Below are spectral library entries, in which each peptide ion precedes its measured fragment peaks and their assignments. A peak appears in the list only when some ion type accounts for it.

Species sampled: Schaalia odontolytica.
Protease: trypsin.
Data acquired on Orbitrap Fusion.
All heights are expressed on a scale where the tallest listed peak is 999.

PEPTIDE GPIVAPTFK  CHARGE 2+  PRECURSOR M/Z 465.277
120.081,42 <imm. F>; 127.086,335 <a2>; 155.081,497 <b2>; 240.171,102 <a3>; 268.166,142 <b3>; 294.180,181 <y2>; 395.228,50 <y3>; 474.271,130 <y4-H2O>; 492.281,779 <y4>; 545.311,67 <y5-H2O>
563.318,605 <y5>; 662.386,999 <y6>; 775.471,540 <y7>
Conf.: secure

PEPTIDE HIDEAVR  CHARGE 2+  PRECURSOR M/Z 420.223
175.119,249 <y1>; 223.155,460 <a2>; 251.150,143 <b2>; 316.115,71 <DEA internal>; 345.224,96 <y3>; 474.267,401 <y4>; 566.257,69 <b5>; 589.293,999 <y5>; 702.377,945 <y6>; 839.431,337 <p>
Conf.: secure